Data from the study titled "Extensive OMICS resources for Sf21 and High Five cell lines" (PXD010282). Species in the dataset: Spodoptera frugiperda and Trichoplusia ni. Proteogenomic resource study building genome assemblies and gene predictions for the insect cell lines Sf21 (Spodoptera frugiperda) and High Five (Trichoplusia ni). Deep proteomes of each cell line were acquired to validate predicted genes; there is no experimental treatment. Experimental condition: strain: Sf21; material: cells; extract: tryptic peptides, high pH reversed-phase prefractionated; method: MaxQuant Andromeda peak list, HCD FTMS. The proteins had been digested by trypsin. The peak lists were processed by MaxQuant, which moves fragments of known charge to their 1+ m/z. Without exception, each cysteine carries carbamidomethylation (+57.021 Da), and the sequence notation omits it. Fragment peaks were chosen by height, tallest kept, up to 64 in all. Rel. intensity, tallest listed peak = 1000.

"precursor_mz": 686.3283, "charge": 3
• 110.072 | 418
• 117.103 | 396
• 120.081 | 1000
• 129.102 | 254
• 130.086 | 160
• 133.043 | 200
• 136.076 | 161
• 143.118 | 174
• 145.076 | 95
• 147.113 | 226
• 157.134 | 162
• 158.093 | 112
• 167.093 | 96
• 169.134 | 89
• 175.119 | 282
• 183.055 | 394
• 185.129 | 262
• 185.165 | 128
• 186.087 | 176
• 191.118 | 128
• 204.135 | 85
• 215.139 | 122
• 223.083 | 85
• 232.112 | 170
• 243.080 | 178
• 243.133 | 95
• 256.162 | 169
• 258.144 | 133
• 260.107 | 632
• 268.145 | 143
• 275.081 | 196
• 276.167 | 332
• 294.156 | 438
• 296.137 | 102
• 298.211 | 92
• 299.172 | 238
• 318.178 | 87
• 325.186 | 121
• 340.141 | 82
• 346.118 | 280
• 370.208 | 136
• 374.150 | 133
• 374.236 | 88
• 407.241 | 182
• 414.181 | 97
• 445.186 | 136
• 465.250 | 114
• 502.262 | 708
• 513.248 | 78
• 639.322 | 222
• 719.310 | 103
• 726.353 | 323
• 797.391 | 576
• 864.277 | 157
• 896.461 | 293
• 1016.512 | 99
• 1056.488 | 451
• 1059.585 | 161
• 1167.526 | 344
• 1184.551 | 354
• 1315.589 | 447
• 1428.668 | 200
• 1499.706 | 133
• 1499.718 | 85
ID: VCNALALMQCVASHPETR
Match probability: 99%
PTMs: only the fixed ones | Formula: C84H141N27O27S3 | Theoretical neutral mass: 2055.9652 Da | Precursor error: -1.1 ppm | Matched intensity: 58% | Backbone bonds with an ion: 15 of 17 | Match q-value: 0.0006 | Observed mass: 2055.963 Da
Identified fragments:
• 110.072 | 418 (imm(H))
• 117.103 | 396 (?)
• 120.081 | 1000 (?)
• 129.102 | 254 (?)
• 130.086 | 160 (?)
• 133.043 | 200 (imm(C(cam)))
• 136.076 | 161 (?)
• 143.118 | 174 (?)
• 145.076 | 95 (?)
• 147.113 | 226 (?)
• 157.134 | 162 (int(AL-CO))
• 158.093 | 112 (y1-NH3)
• 167.093 | 96 (?)
• 169.134 | 89 (?)
• 175.119 | 282 (y1)
• 183.055 | 394 (?)
• 185.129 | 262 (int(AL))
• 185.165 | 128 (?)
• 186.087 | 176 (int(NA))
• 191.118 | 128 (?)
• 204.135 | 85 (?)
• 215.139 | 122 (?)
• 223.083 | 85 (?)
• 232.112 | 170 (a2)
• 243.080 | 178 (?)
• 243.133 | 95 (?)
• 256.162 | 169 (?)
• 258.144 | 133 (int(VAS))
• 260.107 | 632 (b2)
• 268.145 | 143 (?)
• 275.081 | 196 (int(CN))
• 276.167 | 332 (y2)
• 294.156 | 438 (?)
• 296.137 | 102 (int(ASH))
• 298.211 | 92 (int(LAL))
• 299.172 | 238 (int(NAL))
• 318.178 | 87 (?)
• 325.186 | 121 (?)
• 340.141 | 82 (?)
• 346.118 | 280 (int(CNA))
• 370.208 | 136 (int(NALA))
• 374.150 | 133 (b3)
• 374.236 | 88 (?)
• 407.241 | 182 (?)
• 414.181 | 97 (?)
• 445.186 | 136 (b4)
• 465.250 | 114 (?)
• 502.262 | 708 (y4)
• 513.248 | 78 (?)
• 639.322 | 222 (y5)
• 719.310 | 103 (?)
• 726.353 | 323 (y6)
• 797.391 | 576 (y7)
• 864.277 | 157 (?)
• 896.461 | 293 (y8)
• 1016.512 | 99 (?)
• 1056.488 | 451 (y9)
• 1059.585 | 161 (?)
• 1167.526 | 344 (y10-NH3)
• 1184.551 | 354 (y10)
• 1315.589 | 447 (y11)
• 1428.668 | 200 (y12)
• 1499.706 | 133 (y13)
• 1499.718 | 85 (?)